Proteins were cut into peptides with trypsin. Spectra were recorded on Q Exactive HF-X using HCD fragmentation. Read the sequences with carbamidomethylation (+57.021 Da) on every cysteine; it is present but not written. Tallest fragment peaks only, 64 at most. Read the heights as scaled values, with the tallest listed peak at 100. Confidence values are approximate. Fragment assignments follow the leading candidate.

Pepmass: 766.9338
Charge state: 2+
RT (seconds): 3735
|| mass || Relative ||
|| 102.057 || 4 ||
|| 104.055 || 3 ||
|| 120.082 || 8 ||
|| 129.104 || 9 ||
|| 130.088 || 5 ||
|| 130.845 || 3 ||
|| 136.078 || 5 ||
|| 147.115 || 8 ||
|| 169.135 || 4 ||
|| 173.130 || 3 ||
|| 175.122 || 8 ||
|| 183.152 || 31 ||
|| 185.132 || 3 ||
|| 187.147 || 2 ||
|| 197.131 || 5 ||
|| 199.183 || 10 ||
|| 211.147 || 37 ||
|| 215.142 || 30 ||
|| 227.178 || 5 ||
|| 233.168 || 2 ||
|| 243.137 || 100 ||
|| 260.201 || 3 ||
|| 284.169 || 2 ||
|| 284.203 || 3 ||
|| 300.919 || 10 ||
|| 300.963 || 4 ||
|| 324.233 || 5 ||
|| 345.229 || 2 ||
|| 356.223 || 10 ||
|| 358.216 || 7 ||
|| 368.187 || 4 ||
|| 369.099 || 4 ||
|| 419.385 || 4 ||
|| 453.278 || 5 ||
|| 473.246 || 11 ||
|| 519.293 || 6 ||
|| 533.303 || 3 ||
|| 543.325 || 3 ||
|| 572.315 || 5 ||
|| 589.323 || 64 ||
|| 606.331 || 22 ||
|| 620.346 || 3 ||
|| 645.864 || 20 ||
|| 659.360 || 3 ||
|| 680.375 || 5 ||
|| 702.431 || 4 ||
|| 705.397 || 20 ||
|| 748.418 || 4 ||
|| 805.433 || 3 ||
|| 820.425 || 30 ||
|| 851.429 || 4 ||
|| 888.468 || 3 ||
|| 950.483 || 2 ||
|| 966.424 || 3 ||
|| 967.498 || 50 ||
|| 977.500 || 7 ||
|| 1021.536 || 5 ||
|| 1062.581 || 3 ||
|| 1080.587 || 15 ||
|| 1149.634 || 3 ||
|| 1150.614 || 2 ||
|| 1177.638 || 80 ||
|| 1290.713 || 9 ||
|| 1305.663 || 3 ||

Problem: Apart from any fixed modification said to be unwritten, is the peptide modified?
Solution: No, nothing to report.

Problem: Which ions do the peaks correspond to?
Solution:
  175.12 y1
  345.23 y3
  519.29 y5
  606.33 y6
  705.40 y7
  820.43 y8
  967.50 y9
  1080.59 y10
  1177.64 y11
  589.32 y11^2
  1290.71 y12
  645.86 y12^2
  243.14 b2
  356.22 b3
  453.28 b4
  950.48 y9-NH3
  1062.58 y10-H2O
  215.14 a2
  183.15 internal LP-CO
  211.15 internal LP
  324.23 internal LPL
  358.22 internal PLF
  473.25 internal PLFD
  572.32 internal PLFDV
  102.06 E immonium
  120.08 F immonium

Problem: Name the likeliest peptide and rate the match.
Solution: LELPLFDVSSSGIR
Assignment confidence: confident
Alternative assignments: nothing close

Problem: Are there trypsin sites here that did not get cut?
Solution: No.

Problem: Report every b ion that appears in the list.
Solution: b2, b3 and b4.